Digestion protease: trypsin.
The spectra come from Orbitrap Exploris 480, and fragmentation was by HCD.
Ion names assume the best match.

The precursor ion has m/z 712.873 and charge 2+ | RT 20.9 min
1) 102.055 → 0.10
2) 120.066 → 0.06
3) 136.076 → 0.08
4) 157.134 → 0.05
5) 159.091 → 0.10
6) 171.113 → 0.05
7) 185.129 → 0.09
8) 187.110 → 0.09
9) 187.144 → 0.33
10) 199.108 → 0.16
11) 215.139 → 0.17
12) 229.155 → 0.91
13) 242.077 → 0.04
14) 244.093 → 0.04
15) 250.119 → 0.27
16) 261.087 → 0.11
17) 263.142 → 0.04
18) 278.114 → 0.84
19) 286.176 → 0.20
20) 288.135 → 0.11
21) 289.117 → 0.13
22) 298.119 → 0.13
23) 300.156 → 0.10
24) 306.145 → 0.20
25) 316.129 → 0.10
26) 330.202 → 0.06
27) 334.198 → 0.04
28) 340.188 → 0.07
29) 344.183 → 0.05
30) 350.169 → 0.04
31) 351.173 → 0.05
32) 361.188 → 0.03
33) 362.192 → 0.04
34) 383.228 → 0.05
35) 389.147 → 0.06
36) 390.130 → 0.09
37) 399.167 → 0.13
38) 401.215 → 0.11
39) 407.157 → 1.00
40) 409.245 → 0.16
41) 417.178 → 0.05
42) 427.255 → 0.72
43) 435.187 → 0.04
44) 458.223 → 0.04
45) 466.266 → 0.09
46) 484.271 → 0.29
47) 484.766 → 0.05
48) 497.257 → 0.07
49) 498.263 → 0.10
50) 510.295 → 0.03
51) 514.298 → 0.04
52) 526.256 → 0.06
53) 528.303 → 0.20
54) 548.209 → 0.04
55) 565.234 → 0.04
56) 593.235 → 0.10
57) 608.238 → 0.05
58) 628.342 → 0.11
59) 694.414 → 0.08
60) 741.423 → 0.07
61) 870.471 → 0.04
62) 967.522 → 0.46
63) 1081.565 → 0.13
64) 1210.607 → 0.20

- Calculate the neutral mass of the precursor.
  Take the m/z, subtract 1.00728, multiply what remains by 2, and you get 1423.731 Da.

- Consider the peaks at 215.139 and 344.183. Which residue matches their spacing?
  Subtraction gives 129.044, which matches the residue mass of glutamate (E) (129.043).

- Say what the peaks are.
  y3 +PER = 401.215; y4 +L = 514.298; y5 +N = 628.342; y6 +I = 741.423; y7 +E = 870.471; y8 +P = 967.522; y8 2+ = 484.271; y9 +N = 1081.565; y10 +E = 1210.607; b2 +TI = 215.139; b3 +E = 344.183; b4 +N = 458.223; a2 = 187.144; internal-PEI = 340.188; immonium E = 102.055

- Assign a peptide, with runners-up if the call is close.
  TIENPEINLPER
How sure: 99%

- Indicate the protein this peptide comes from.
  Predicted transposase YdaD (SAMN02745218_01742, A0A1M4ZY65, Desulfofundulus australicus), residues 36 to 47.